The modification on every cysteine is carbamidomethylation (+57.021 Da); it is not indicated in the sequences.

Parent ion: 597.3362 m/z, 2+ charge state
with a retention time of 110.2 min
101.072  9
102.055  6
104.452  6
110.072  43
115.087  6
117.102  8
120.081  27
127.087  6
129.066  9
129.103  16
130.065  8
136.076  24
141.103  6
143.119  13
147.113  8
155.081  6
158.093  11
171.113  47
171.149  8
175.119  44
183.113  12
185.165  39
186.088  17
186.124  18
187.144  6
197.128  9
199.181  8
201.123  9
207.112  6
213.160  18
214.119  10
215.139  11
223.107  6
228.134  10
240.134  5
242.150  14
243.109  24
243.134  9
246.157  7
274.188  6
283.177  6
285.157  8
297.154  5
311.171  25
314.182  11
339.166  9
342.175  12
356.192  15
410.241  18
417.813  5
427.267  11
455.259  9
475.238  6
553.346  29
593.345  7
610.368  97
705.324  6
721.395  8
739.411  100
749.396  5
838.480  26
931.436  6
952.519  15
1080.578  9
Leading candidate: LGANVEGPPLAR (99%)
Molecular formula: C52H88N16O16
Calculated monoisotopic mass: 1192.6564 Da
Intensity explained: 59%
Bonds covered: 9 of 11
Protein match: Lysine--tRNA ligase (lysS, Q7WK46)
Species: Bordetella bronchiseptica
Ion assignments:
101.072  9 internal-GA-28
102.055  6 imm(E)
104.452  6 n/a
110.072  43 n/a
115.087  6 n/a
117.102  8 n/a
120.081  27 n/a
127.087  6 internal-GP-28
129.066  9 internal-GA
129.103  16 n/a
130.065  8 n/a
136.076  24 n/a
141.103  6 n/a
143.119  13 a2
147.113  8 n/a
155.081  6 internal-GP
158.093  11 y1-17
171.113  47 b2
171.149  8 n/a
175.119  44 y1
183.113  12 n/a
185.165  39 n/a
186.088  17 internal-AN
186.124  18 internal-NV-28
187.144  6 n/a
197.128  9 n/a
199.181  8 n/a
201.123  9 n/a
207.112  6 n/a
213.160  18 n/a
214.119  10 internal-NV
215.139  11 n/a
223.107  6 n/a
228.134  10 n/a
240.134  5 n/a
242.150  14 b3
243.109  24 internal-GAN
243.134  9 n/a
246.157  7 y2
274.188  6 n/a
283.177  6 n/a
285.157  8 internal-ANV
297.154  5 n/a
311.171  25 n/a
314.182  11 n/a
339.166  9 b4-17
342.175  12 internal-GANV
356.192  15 b4
410.241  18 n/a
417.813  5 n/a
427.267  11 a5
455.259  9 b5
475.238  6 n/a
553.346  29 y5
593.345  7 y6-17
610.368  97 y6
705.324  6 n/a
721.395  8 y7-18
739.411  100 y7
749.396  5 n/a
838.480  26 y8
931.436  6 n/a
952.519  15 y9
1080.578  9 y11

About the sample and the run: The sample analysed here came from Bordetella bronchiseptica. The digesting enzyme was trypsin. MS instrument: Q Exactive.